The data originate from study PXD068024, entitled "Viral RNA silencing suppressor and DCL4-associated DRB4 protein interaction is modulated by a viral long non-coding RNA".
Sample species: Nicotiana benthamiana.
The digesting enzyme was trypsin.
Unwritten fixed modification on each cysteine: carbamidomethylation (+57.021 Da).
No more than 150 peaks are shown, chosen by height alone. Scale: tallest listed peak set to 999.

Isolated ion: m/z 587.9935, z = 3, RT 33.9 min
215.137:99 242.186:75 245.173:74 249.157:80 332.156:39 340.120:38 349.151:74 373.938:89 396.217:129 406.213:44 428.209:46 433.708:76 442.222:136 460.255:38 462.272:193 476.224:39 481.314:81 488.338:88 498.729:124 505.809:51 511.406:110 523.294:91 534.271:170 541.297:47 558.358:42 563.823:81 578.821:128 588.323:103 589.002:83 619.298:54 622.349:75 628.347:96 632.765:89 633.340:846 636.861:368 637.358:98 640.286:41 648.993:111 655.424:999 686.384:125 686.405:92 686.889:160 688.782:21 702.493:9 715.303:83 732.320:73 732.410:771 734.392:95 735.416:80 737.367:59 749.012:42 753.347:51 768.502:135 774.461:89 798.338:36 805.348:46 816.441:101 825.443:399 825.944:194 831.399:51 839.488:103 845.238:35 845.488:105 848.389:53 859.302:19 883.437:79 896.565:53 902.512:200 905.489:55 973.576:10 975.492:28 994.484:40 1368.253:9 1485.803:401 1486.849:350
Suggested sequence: IYNVFDNQLPAALKR (almost certain)
Share of listed intensity explained: 31%
Bond coverage: 7 of 14
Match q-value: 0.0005
Order taken from the database: I1-Y2, F5-D6, P10-R15
Peak identities:
655.424,y6
1485.803,y13
636.861,y11^2
686.889,y12^2+i
768.502,y7
686.384,y12^2
816.441,y14-NH3^2
637.358,y11^2+i
628.347,y11-NH3^2
734.392,y13-H2O^2
481.314,internal PAALK
249.157,a2
848.389,b7-H2O
896.565,y8
505.809,y9^2